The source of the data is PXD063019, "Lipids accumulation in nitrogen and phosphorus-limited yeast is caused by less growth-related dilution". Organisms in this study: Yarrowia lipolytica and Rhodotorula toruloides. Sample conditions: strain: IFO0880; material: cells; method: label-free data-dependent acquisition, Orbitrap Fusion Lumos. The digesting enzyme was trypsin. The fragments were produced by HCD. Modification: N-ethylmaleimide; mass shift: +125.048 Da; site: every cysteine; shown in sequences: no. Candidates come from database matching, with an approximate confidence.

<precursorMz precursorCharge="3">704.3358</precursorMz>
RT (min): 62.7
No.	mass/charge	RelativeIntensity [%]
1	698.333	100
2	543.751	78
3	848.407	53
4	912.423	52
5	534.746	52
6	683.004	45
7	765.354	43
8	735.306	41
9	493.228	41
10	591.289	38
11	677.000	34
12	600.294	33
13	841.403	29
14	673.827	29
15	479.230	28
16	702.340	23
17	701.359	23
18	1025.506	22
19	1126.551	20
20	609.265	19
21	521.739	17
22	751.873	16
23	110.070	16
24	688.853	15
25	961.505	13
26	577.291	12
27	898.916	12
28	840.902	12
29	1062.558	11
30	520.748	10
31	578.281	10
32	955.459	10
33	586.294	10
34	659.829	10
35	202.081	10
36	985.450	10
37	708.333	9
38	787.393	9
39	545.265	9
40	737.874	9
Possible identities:
1) SFNRDDLHTLFGVASEM(+15.99)R | 90%
Molecular formula: C90H139N27O30S
Precursor mass error: -2.2 ppm
Measured neutral mass: 2109.986 Da
Peak annotations: 609.27 (y5); 708.33 (y6); 765.35 (y7); 912.42 (y8); 1025.51 (y9); 1126.55 (y10); 688.85 (y12++); 735.31 (b6); 985.45 (b8); 493.23 (b8++); 543.75 (b9++); 600.29 (b10++); 673.83 (b11++); 702.34 (b12++); 751.87 (b13++); 787.39 (b14++); 545.27 (y5-CH4SO); 701.36 (y7-CH4SO); 961.51 (y9-CH4SO); 1062.56 (y10-CH4SO); 534.75 (b9-H2O++); 591.29 (b10-H2O++); 683.00 (parent-CH4SO+++); 698.33 (parent-H2O+++); 110.07 (H immonium)